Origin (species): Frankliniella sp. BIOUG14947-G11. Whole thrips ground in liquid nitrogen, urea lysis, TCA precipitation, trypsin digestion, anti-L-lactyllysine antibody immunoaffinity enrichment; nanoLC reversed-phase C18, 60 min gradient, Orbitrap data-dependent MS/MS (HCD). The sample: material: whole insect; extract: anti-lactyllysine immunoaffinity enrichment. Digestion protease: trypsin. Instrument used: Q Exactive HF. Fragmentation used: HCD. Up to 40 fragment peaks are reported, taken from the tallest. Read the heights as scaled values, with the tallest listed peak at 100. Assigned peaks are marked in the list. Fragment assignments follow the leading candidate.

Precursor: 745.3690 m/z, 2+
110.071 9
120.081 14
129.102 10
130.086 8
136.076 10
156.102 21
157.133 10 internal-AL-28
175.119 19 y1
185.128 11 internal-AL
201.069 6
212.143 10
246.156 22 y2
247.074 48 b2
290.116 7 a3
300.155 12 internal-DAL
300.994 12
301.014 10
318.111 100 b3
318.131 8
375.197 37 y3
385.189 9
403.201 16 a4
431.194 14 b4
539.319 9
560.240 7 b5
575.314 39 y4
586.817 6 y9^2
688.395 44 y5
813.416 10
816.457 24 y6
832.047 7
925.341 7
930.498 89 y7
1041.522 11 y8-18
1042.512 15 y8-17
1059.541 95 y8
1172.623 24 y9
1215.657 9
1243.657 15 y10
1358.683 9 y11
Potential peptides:
  MDALENQLK(+72.02)EAR, very likely
Mass error: -0.5 ppm
Cleavages seen: 11 of 11
Measured neutral mass: 1488.723 Da
Order not shown by the fragments: none